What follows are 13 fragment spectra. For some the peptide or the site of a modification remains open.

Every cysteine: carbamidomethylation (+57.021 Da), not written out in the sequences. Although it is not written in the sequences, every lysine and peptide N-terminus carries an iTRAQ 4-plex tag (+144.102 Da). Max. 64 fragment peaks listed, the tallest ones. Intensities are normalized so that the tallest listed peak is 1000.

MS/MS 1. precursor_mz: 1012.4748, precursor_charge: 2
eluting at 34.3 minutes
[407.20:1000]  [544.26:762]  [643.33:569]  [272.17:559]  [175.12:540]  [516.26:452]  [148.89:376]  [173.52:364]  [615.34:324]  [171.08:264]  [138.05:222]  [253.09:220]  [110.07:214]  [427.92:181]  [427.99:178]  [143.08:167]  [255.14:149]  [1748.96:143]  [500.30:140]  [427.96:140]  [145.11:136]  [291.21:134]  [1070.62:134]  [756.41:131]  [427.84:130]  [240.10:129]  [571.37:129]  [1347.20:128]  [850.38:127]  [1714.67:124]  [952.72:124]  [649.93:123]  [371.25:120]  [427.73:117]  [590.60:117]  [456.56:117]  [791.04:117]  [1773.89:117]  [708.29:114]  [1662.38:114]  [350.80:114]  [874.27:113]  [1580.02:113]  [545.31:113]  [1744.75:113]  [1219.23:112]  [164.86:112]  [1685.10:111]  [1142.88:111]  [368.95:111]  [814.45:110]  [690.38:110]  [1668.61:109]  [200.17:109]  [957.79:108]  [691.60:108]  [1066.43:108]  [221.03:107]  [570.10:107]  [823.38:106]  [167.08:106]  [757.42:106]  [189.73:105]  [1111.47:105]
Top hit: FDHVITNM[Oxidation]NNNYEPR - good, 90%
Chemical formula: C84[13C]3H130N25[15N]O28S | Residues whose order the peaks leave open: F1-D2, T6-E13
Peak annotations:
  110.07 immonium H
  145.11 tag ion
  175.12 y1
  255.14 y2-NH3
  272.17 y2
  407.20 b2
  516.26 a3
  544.26 b3
  615.34 a4
  643.33 b4
  756.41 b5

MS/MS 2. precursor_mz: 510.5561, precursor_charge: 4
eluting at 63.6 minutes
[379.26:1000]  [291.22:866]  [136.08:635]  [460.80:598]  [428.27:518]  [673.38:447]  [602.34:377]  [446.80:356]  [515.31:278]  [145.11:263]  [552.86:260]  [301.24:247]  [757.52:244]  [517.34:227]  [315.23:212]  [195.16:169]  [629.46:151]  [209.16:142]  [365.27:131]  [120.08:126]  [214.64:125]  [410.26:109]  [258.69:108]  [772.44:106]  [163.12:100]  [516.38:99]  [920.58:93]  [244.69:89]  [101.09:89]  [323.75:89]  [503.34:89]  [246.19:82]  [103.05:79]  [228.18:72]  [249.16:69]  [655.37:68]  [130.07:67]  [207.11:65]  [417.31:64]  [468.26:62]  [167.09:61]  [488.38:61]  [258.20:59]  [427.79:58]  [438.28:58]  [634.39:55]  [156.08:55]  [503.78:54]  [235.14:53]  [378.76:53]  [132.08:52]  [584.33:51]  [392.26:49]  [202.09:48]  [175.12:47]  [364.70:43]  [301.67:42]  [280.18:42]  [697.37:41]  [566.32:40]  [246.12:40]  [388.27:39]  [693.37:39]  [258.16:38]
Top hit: KVIQYLAYVASSHK - firm, 99%
Chemical formula: C87[13C]9H155N22[15N]3O23 | Residues whose order the peaks leave open: none
Peak annotations:
  136.08 immonium Y
  145.11 tag ion
  209.16 b1++
  214.64 y2++
  258.16 y3++
  258.69 b2++
  291.22 y1
  301.67 y4++
  315.23 b3++
  379.26 b4++
  410.26 y2-H2O
  417.31 b1
  428.27 y2
  460.80 b5++
  468.26 y7++
  488.38 a2
  503.78 y8++
  515.31 y3
  516.38 b2
  517.34 b6++
  552.86 b7++
  584.33 y4-H2O
  602.34 y4
  629.46 b3
  634.39 b8++
  655.37 y5-H2O
  673.38 y5
  697.37 y11-NH3++
  757.52 b4
  772.44 y6
  920.58 b5

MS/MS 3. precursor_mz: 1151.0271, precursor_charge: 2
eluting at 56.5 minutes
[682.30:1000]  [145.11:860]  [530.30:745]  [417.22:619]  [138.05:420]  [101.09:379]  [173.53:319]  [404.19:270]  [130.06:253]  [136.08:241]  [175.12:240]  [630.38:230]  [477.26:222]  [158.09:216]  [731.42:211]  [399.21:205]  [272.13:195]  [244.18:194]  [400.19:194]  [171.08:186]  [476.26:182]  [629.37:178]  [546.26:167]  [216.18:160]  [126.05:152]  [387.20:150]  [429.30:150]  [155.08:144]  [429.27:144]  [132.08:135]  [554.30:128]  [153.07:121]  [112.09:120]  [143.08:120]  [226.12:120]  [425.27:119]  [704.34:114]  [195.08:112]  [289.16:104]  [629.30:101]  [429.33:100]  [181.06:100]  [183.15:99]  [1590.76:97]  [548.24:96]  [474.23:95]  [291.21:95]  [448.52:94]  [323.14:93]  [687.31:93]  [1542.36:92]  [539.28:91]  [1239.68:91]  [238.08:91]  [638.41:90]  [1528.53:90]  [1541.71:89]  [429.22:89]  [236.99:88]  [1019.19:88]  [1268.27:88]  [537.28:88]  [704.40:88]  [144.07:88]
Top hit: VYCDMNTENGGWTVIQNR - good, 90%
Chemical formula: C94[13C]3H149N28[15N]O32S2 | Residues whose order the peaks leave open: Y2-D4, M5-T13
Peak annotations:
  112.09 immonium R-NH3
  136.08 immonium Y
  145.11 tag ion
  158.09 y1-NH3
  175.12 y1
  216.18 a1
  244.18 b1
  272.13 y2-NH3
  289.16 y2
  387.20 internal-WTV
  399.21 y3-H2O
  400.19 y3-NH3
  417.22 y3
  530.30 y4
  539.28 a3
  629.37 y5
  682.30 b4

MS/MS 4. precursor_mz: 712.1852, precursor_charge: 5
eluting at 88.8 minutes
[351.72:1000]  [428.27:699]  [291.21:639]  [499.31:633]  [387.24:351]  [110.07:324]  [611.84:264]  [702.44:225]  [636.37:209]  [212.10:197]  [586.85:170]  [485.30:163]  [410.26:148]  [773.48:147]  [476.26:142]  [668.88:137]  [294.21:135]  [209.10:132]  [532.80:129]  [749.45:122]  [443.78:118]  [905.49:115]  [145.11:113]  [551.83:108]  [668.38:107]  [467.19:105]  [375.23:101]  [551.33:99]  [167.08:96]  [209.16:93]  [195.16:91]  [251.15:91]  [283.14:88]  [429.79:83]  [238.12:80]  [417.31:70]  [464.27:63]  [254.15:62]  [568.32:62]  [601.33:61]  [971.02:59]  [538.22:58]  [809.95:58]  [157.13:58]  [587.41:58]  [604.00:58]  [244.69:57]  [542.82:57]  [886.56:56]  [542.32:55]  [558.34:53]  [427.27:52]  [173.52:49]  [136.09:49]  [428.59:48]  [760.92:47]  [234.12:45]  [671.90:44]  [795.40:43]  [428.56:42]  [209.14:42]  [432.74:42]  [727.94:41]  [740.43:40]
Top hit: KVADALTNAVAHVDDMPNALSALSDLHAHK - firm, 99%
Chemical formula: C146[13C]9H254N43[15N]3O47S | Residues whose order the peaks leave open: V2-A3, T7-N8, V10-A11, V13-P17, N18-A19
Peak annotations:
  110.07 immonium H
  145.11 tag ion
  209.10 internal-AH
  209.16 b1++
  212.10 internal-PN
  251.15 internal-LH
  283.14 internal-PNA
  291.21 y1
  294.21 b3++
  351.72 b4++
  375.23 y5++
  387.24 b5++
  410.26 y2-H2O
  417.31 b1
  428.27 y2
  432.74 y6++
  443.78 b6++
  467.19 internal-HVDD
  476.26 y7++
  485.30 b7-H2O++
  499.31 y3
  532.80 y8++
  542.32 b8-H2O++
  542.82 b8-H2O++ M+1
  551.33 b8++
  551.83 b8++ M+1
  568.32 y9++
  586.85 b9++
  587.41 b3
  611.84 y10++
  636.37 y4
  668.38 y11++
  668.88 y11++ M+1
  671.90 b11++
  702.44 b4
  740.43 b12++
  749.45 y5
  760.92 y13++
  773.48 b5
  886.56 b6

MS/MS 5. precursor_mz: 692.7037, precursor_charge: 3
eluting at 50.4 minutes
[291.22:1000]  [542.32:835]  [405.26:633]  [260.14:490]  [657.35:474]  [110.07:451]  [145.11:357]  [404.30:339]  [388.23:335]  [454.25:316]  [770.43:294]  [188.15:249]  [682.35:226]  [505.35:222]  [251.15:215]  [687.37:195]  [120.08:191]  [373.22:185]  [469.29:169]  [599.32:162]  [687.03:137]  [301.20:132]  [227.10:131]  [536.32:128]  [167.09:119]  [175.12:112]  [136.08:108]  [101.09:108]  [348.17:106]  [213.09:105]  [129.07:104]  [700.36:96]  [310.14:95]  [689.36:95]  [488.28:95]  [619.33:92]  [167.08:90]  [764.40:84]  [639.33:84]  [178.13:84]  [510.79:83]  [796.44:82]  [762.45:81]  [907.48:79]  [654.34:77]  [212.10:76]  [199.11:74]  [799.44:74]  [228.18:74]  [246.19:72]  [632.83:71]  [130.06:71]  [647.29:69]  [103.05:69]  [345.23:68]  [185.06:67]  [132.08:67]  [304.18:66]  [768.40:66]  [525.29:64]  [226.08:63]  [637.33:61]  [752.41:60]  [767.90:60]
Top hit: DLPETLNELHLDHNK - firm, 99%
Chemical formula: C85[13C]6H146N24[15N]2O29 | Residues whose order the peaks leave open: P3-E4, L6-E8
Peak annotations:
  110.07 immonium H
  145.11 tag ion
  199.11 internal-PE-CO
  227.10 internal-PE
  251.15 internal-LH
  260.14 b1
  291.22 y1
  345.23 a2
  373.22 b2
  388.23 y2-NH3
  405.26 y2
  454.25 y6++
  510.79 y7++
  525.29 y3-NH3
  542.32 y3
  599.32 b4
  639.33 y4-H2O
  657.35 y4
  682.35 b5-H2O
  687.03 precursor-NH3+++
  687.37 precursor-NH3+++ M+1
  700.36 b5
  752.41 y5-H2O
  767.90 b12++
  768.40 b12++ M+1
  770.43 y5
  907.48 y6

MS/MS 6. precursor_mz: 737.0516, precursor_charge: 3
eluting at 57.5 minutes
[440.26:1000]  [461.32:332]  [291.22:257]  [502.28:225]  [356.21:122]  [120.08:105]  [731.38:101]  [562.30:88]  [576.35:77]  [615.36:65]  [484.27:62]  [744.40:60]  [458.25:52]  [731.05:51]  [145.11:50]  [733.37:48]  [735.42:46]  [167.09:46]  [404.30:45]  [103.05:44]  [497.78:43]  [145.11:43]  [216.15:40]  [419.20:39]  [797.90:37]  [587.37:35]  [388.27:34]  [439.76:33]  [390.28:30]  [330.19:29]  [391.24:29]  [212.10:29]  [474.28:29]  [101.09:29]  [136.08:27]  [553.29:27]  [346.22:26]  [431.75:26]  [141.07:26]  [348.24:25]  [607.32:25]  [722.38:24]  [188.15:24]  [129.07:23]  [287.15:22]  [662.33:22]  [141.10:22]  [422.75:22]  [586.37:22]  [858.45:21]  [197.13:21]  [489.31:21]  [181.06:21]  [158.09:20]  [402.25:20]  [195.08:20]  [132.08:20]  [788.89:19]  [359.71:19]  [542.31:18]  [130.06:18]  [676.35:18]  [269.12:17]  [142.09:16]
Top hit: AGTQIENIDEDFRDGLK - firm, 99%
Chemical formula: C89[13C]6H153N25[15N]2O33 | Residues whose order the peaks leave open: G2-Q4, I8-D9, F12-R13
Peak annotations:
  120.08 immonium F
  188.15 a1
  216.15 b1
  291.22 y1
  346.22 a3
  356.21 b3-H2O
  404.30 y2
  419.20 internal-DFR
  431.75 y6-NH3++
  440.26 y6++
  461.32 y3
  474.28 a4
  484.27 b4-H2O
  497.78 y7++
  502.28 b4
  553.29 y8-H2O++
  562.30 y8++
  576.35 y4
  587.37 a5
  615.36 b5
  676.35 y10++
  731.05 precursor-H2O+++
  731.38 precursor-NH3+++
  733.37 y11++
  744.40 b6
  788.89 y12-H2O++
  797.90 y12++
  858.45 b7

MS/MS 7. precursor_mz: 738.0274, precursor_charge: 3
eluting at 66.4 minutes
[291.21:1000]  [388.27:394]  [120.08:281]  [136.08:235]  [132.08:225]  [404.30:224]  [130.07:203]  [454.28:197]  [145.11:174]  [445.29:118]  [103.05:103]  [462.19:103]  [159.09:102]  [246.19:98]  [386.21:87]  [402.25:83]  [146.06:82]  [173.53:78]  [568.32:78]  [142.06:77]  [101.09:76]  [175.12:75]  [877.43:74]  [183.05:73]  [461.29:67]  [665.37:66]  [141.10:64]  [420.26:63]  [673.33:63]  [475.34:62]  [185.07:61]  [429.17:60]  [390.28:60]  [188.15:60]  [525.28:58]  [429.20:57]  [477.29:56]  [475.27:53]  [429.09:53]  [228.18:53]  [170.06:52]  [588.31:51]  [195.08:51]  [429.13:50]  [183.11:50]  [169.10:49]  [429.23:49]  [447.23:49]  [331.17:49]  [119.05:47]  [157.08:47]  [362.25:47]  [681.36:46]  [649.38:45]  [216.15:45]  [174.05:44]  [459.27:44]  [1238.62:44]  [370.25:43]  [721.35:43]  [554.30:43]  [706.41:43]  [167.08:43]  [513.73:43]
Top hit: not identified

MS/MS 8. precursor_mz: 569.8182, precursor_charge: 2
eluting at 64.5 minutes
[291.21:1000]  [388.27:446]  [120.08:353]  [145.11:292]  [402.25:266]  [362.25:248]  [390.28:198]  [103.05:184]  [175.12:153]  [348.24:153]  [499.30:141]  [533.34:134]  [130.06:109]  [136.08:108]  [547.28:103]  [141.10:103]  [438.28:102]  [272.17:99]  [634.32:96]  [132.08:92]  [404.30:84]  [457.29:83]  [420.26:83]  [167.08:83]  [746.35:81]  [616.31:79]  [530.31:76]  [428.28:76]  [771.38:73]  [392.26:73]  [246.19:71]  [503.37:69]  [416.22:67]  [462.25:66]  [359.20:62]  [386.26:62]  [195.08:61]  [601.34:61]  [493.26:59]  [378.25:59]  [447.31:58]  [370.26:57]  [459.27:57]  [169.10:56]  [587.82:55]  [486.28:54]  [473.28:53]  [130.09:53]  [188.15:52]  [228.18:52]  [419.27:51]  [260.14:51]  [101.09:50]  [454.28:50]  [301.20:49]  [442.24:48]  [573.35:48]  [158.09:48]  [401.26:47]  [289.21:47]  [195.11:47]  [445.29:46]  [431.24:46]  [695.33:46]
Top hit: no confident match

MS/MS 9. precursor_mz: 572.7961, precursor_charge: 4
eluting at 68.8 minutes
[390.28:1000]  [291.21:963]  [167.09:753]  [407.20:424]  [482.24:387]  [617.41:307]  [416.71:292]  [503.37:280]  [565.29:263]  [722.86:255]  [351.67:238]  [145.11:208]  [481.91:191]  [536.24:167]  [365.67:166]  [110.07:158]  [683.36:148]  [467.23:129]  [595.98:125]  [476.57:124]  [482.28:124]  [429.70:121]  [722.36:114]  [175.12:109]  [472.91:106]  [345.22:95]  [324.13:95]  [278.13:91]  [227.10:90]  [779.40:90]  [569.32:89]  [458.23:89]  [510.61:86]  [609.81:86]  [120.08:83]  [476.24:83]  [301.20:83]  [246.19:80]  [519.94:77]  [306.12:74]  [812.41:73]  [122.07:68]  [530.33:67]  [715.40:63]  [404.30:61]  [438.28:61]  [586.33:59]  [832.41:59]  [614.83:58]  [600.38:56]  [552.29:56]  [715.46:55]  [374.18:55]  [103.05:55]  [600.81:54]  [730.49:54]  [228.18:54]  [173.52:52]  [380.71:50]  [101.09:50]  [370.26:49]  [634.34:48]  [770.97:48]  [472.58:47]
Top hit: MRPSTDTITVMVENSHGLR - good, 90%
Chemical formula: C92[13C]3H162N29[15N]O31S2 | Residues whose order the peaks leave open: M1-D6, I8-V12, G17-L18
Peak annotations:
  110.07 immonium H
  145.11 tag ion
  175.12 y1
  345.22 y3
  416.71 b6++
  458.23 b7-H2O++
  467.23 b7++
  482.28 y4
  552.29 y5-NH3
  565.29 b9-H2O++
  569.32 y5
  614.83 b10-H2O++
  683.36 y6
  812.41 y7
  832.41 b6

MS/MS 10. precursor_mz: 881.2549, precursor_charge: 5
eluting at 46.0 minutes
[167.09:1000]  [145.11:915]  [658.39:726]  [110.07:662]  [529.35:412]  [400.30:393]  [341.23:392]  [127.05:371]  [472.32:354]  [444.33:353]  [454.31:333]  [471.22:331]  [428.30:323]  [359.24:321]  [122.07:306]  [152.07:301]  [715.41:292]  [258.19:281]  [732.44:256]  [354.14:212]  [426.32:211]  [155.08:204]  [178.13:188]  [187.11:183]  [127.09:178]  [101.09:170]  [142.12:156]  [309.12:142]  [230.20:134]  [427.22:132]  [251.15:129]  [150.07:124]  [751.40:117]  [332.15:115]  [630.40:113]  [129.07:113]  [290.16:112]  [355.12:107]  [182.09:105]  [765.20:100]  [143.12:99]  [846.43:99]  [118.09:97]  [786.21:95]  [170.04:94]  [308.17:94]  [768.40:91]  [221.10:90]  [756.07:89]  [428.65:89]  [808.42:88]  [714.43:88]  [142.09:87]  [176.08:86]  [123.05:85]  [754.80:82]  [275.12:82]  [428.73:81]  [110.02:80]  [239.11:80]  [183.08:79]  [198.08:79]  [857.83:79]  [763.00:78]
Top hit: none found

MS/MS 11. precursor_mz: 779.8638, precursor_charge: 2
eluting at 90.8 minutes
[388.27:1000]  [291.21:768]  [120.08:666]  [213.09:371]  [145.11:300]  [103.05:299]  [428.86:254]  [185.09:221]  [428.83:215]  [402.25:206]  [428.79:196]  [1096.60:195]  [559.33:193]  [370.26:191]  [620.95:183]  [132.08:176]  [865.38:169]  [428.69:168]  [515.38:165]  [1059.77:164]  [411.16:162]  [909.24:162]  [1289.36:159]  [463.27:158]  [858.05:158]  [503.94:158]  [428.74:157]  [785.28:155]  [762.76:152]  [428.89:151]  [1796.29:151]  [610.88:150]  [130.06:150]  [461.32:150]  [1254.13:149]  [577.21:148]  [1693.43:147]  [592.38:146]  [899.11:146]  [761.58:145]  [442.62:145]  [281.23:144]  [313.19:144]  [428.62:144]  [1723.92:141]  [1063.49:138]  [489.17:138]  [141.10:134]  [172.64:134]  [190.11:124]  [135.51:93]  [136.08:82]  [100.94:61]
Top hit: unknown

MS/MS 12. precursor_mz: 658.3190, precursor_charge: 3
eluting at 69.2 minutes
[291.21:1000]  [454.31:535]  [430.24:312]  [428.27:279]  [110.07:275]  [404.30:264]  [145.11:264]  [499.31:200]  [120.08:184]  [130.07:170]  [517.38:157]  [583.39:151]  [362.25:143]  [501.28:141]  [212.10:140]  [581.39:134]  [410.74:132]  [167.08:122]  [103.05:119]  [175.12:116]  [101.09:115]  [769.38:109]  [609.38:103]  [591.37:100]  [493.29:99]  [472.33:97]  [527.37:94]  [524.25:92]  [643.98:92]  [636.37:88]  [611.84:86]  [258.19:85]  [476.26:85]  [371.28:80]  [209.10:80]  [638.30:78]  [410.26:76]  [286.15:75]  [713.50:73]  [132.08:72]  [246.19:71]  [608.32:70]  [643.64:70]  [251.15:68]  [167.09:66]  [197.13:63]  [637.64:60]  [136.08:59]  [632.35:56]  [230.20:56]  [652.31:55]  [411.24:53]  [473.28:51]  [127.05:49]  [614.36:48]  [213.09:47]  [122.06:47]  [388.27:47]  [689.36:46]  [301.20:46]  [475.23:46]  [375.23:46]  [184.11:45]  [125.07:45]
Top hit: none found

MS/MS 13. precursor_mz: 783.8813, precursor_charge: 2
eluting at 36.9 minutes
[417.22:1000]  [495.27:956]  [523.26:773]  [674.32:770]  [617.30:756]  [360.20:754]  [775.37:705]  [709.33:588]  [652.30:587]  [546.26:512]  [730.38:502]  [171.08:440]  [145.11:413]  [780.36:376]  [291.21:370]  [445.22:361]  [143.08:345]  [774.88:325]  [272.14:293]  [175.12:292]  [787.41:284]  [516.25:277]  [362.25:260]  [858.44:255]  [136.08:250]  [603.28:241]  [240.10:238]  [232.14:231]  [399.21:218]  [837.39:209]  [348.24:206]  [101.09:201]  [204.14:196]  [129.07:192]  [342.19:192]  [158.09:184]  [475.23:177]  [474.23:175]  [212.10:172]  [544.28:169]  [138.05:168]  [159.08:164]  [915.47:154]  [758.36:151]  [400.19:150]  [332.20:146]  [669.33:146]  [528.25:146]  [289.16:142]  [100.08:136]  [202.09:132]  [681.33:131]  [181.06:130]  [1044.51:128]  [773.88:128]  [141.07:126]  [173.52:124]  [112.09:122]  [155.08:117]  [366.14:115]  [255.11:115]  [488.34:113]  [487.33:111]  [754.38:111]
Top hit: SFGCPSVRDQNR - fair, 70% or something else - speculative, 30%
Peak annotations:
  112.09 immonium R-NH3
  158.09 y1-NH3
  175.12 y1
  204.14 a1
  232.14 b1
  272.14 y2-NH3
  289.16 y2
  399.21 y3-H2O
  400.19 y3-NH3
  417.22 y3
  774.88 precursor-H2O++
  775.37 precursor-NH3++
  780.36 b6
  787.41 y6

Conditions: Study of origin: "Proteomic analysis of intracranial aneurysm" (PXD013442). The sample was sourced from Homo sapiens. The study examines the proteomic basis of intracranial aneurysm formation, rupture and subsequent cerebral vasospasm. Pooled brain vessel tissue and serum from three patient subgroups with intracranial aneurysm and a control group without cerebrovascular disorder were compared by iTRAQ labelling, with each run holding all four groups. Recorded for this sample: material: brain vessel tissue; groups in itraq mix: control and three intracranial aneurysm subgroups (pooled). Cleaved with trypsin. For these measurements the instrument was LTQ Orbitrap and fragmentation was done by HCD.